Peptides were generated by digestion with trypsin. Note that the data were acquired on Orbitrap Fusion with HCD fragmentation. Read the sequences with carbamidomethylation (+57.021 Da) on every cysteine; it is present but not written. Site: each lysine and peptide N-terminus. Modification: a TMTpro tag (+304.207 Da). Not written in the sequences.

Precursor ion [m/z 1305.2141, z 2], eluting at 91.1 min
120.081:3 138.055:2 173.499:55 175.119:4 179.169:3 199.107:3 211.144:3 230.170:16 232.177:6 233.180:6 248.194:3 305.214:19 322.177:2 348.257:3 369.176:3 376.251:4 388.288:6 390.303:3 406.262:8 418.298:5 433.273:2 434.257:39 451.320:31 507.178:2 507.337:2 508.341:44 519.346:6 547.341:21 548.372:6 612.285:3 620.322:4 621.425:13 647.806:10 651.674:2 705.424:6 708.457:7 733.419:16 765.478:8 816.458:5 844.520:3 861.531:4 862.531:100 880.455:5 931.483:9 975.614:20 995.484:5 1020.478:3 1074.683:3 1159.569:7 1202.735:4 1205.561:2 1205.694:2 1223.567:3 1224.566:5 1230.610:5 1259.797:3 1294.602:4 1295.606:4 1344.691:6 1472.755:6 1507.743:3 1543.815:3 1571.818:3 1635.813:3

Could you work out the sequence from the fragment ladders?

The precursor has m/z 1305.2141 and charge 2+, which gives a neutral mass of 2608.414 Da.

y-ion series, C-terminus onward, starting at 19.018 (water plus a proton):
y1 451.320: +432.302 = K(+304.21)
y2 508.341: +57.021 = G
y3 621.425: +113.084 = L/I
y4 708.457: +87.032 = S
y5 765.478: +57.021 = G
y6 862.531: +97.053 = P
y7 975.614: +113.083 = L/I
y8 1074.683: +99.069 = V
y9 1202.735: +128.052 = Q
Last y ion to MH+: 1406.69 = a gap (residues unknown)

Take a proton (1.007) as the start and read the b series from the N-terminus:
b1 434.257: +433.250 = E with the terminal +304.21
b2 547.341: +113.084 = L/I
b3 733.419: +186.078 = W
b4 880.455: +147.036 = M(+15.99)
b5 995.484: +115.029 = D
b7 1223.567: +228.083 = a gap consistent with M + P, or N + N
b8 1294.602: +71.035 = A

The complement of y 1202.735 lies 113.09 from b 1294.602: L/I

Combined: ELWM[Oxidation]D<228.083>ALQVLPGSLGK. These steps give only the mass of each gap. Mass does not tell L from I, so L stands for either.

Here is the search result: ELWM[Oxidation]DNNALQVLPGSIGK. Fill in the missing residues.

Gap 228.083 -> NN (228.086)
Whole peptide: calculated 2608.418 Da, measured 2608.414.

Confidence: 0.99
Fragment ions: 451.320 [y1 +K] | 508.341 [y2 +G] | 621.425 [y3 +I] | 708.457 [y4 +S] | 765.478 [y5 +G] | 862.531 [y6 +P] | 975.614 [y7 +L] | 1074.683 [y8 +V] | 1202.735 [y9 +Q] | 434.257 [b1 +E] | 547.341 [b2 +L] | 733.419 [b3 +W] | 880.455 [b4 +M[Oxidation]] | 995.484 [b5 +D] | 1223.567 [b7 +NN] | 1294.602 [b8 +A] | 844.520 [y6-H2O] | 816.458 [b4-CH4SO] | 931.483 [b5-CH4SO] | 1159.569 [b7-CH4SO] | 1205.561 [b7-H2O] | 1230.610 [b8-CH4SO] | 406.262 [a1] | 519.346 [a2] | 705.424 [a3] | 211.144 [int LP] | 305.214 [cleaved tag] | 1224.566 [b7 iso1] | 1295.606 [b8 iso1]